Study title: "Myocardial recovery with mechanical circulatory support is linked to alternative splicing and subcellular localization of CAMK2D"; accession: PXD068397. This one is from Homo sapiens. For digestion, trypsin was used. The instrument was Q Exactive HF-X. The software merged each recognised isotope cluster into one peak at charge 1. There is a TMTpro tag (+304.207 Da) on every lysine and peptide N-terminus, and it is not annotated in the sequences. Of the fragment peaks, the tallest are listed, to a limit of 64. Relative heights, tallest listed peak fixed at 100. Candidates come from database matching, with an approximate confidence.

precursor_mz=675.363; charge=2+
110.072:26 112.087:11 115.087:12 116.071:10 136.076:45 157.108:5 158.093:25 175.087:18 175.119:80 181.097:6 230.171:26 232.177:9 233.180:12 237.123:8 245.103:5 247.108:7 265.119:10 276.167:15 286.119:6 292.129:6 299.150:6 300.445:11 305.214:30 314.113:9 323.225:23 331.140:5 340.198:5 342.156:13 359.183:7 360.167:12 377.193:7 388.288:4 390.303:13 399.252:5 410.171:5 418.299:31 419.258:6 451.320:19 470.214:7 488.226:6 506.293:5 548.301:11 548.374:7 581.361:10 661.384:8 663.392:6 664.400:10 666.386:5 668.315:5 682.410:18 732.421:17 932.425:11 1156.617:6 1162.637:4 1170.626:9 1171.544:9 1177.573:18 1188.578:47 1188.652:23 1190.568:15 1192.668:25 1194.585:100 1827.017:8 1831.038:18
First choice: IYTYQW[Oxidation]R, probable
PTMs: oxidation on W6; Share of listed intensity explained: 34%; Backbone bonds with an ion: 5 of 6; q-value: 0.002
Interpreted peaks: 175.119 is y1; 136.076 is immonium Y; 418.299 is b1; 305.214 is intact tag; 158.093 is y1-NH3; 682.410 is b3; 390.303 is a1; 360.167 is y2-NH3; 932.425 is y6; 112.087 is immonium R-NH3; 581.361 is b2; 664.400 is b3-H2O; 359.183 is y2-H2O; 377.193 is y2; 488.226 is y3-NH3; 157.108 is y1-H2O; 668.315 is y4